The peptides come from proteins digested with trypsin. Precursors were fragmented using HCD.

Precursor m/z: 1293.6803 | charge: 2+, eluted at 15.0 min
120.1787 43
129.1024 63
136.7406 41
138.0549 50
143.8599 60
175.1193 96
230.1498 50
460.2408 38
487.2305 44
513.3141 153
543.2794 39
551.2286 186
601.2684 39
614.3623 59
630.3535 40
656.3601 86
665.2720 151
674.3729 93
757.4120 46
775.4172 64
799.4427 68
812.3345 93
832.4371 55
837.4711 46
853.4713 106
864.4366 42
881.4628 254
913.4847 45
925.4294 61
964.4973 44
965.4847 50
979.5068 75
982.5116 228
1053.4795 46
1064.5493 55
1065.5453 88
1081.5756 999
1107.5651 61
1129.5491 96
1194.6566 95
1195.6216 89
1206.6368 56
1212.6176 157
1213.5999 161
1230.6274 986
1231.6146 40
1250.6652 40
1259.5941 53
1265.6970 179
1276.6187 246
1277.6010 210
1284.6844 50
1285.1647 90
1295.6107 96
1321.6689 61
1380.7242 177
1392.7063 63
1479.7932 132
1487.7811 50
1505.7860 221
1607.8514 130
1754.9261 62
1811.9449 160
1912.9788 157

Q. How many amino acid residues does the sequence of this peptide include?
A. 24 residues in total.

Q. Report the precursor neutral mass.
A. 2585.346 Da, where the mass equals 2 times (m/z − 1.00728).

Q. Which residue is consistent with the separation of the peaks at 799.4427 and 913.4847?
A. Taking the difference yields 114.0420, in agreement with asparagine (N), residue mass 114.0429.

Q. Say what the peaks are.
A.
* 175.1193 = y1
* 230.1498 = b2
* 460.2408 = b4
* 513.3141 = y4
* 543.2794 = b5-H2O
* 614.3623 = y5
* 656.3601 = b6-H2O
* 674.3729 = b6
* 757.4120 = b7-H2O
* 775.4172 = b7
* 799.4427 = y7
* 832.4371 = b8
* 913.4847 = y8
* 979.5068 = b9
* 1064.5493 = y10-NH3
* 1081.5756 = y10
* 1107.5651 = b10
* 1194.6566 = y11
* 1206.6368 = b11
* 1265.6970 = y12
* 1284.6844 = prec-H2O++
* 1285.1647 = prec-NH3++
* 1321.6689 = b12
* 1380.7242 = y13
* 1392.7063 = b13
* 1479.7932 = y14
* 1487.7811 = b14-H2O
* 1505.7860 = b14
* 1607.8514 = y15
* 1754.9261 = y16
* 1811.9449 = y17
* 1912.9788 = y18

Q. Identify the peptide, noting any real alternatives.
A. TKTETITGFQVDAIPANGQTPIQR [firm, 99%]

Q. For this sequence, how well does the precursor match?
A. The expected m/z is 1293.6797, making the error +0.4 ppm.

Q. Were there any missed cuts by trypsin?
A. The chain stayed uncut after K2, which makes 1.

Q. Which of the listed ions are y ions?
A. y1, y4, y5, y7, y8, y10, y11, y12, y13, y14, y15, y16, y17 and y18.

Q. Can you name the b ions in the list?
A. b2, b4, b6, b7, b8, b9, b10, b11, b12, b13 and b14.